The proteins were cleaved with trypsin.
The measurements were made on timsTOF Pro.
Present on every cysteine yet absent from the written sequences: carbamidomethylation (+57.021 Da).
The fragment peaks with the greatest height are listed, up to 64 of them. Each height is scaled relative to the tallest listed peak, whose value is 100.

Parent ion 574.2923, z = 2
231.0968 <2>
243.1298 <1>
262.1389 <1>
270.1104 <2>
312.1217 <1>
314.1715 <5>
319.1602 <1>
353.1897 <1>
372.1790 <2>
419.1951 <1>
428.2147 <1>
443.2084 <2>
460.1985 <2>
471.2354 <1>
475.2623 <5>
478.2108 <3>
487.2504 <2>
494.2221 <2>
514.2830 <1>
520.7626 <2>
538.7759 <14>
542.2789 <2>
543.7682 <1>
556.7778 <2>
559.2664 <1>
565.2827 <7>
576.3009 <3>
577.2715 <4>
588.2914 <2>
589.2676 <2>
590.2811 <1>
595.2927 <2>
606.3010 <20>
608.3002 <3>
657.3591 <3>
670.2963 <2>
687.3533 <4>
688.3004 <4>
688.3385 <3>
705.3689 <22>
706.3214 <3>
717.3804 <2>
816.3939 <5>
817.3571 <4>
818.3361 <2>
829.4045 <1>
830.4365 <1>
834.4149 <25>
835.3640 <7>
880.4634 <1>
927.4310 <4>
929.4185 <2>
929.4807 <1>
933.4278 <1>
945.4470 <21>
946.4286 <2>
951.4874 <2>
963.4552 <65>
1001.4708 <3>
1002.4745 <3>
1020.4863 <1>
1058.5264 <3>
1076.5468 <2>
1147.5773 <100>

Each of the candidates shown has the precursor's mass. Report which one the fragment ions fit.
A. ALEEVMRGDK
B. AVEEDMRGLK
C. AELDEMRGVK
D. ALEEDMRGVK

Answer: A
Count of matched b and y ions: 14 for A, 3 for B, 5 for C and 9 for D.

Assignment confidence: 0.99
Identified fragments: 1147.5773 prec, 963.4552 y8, 834.4149 y7, 705.3689 y6, 945.4470 y8-H2O, 606.3010 y5, 538.7759 y9^2+, 565.2827 prec-H2O^2+, 475.2623 y4, 816.3939 y7-H2O, 314.1715 b3, 687.3533 y6-H2O, 1002.4745 b9 isotope, 1058.5264 y9-H2O, 688.3385 y6-NH3, 1001.4708 b9, 1076.5468 y9, 460.1985 internal MRGD, 946.4286 y8-NH3, 588.2914 y5-H2O, 443.2084 b4, 542.2789 b5, 372.1790 internal LEE, 589.2676 y5-NH3, 514.2830 a5, 353.1897 y6^2+, 319.1602 y3, 262.1389 y2